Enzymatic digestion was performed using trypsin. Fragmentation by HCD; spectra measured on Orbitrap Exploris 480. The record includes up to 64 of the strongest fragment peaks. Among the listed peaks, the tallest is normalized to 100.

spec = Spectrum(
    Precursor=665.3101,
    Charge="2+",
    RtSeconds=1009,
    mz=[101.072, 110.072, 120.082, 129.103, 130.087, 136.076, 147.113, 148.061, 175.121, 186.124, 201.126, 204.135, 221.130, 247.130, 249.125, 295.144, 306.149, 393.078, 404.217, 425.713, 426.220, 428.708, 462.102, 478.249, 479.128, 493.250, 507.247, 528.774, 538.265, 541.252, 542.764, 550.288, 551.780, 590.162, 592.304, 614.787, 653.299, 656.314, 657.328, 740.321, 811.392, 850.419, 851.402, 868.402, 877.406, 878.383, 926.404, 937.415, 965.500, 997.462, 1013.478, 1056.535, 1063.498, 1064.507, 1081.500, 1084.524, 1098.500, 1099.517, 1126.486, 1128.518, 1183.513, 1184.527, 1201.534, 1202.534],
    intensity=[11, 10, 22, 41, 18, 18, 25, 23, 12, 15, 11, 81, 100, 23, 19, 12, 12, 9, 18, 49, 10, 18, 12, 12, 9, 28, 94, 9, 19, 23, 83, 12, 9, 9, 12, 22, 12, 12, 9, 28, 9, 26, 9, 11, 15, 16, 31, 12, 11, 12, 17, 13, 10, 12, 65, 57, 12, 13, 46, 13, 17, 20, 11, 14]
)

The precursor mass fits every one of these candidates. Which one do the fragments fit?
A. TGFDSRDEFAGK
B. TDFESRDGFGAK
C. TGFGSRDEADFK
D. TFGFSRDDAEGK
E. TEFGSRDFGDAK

D, TFGFSRDDAEGK. Compare the matched b and y ions: 6 for A, 3 for B, 4 for C, 12 for D and 4 for E.

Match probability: 0.99
Fragment assignments: {"120.082": "immonium F", "129.103": "y1-H2O", "130.087": "y1-NH3", "147.113": "y1", "186.124": "y2-H2O", "204.135": "y2", "221.130": "a2", "249.125": "b2", "306.149": "b3", "404.217": "y4", "541.252": "y10^2+", "614.787": "y11^2+", "877.406": "y8", "926.404": "b8", "1081.500": "y10", "1126.486": "b10", "1183.513": "b11", "1184.527": "b11 13C"}